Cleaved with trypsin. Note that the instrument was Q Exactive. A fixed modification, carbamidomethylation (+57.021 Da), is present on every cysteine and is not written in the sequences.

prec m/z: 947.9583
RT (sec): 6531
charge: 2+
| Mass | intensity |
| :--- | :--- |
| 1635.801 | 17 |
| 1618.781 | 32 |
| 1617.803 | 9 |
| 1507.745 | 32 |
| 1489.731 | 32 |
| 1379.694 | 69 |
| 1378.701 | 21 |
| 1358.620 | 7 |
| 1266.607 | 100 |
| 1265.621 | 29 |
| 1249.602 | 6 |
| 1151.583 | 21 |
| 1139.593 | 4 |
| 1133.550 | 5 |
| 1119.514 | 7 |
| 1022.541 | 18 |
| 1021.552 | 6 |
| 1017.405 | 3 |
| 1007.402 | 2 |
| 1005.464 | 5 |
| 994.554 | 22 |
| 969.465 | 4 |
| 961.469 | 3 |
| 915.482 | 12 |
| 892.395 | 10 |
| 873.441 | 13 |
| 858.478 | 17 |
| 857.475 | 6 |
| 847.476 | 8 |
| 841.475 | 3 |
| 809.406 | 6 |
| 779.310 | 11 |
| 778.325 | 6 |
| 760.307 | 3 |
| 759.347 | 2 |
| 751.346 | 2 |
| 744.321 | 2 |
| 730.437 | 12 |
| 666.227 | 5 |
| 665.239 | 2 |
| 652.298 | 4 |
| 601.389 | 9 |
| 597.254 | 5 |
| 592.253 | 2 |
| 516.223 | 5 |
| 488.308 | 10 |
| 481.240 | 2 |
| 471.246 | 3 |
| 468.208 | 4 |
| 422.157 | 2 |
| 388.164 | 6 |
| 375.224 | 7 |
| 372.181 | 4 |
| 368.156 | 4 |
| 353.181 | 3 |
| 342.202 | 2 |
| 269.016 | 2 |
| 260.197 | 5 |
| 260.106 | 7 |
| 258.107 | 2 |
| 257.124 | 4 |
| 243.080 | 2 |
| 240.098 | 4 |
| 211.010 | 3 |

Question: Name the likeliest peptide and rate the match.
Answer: MQQQLDEYQ[Deamidated]ELLDIK
Confidence in the match: good, 85%
Alternative assignments: n/a

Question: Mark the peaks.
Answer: 1266.607 y10, 1379.694 y11, 1618.781 y13-NH3, 1507.745 y12, 1489.731 y12-H2O, 1151.583 y9, 1022.541 y8, 1635.801 y13, 873.441 y14-H2O++, 730.437 y6, 488.308 y4, 1617.803 y13-H2O, 601.389 y5, 260.106 b2, 375.224 y3, 809.406 y13-H2O++, 388.164 b3, 260.197 y2, 516.223 b4, 257.124 internal QQ, 471.246 internal ELLD, 841.475 y7-H2O, 422.157 internal EYQ[Deamidated], 243.080 b2-NH3, 342.202 internal LLD

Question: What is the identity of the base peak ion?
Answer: Peak at m/z 1266.607, assigned y10: the last 10 residues (DEYQELLDIK), charge 1+.

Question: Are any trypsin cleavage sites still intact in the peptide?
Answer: Zero missed sites.

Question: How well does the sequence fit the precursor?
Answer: Error in ppm: -0.5 (calculated m/z 947.9588).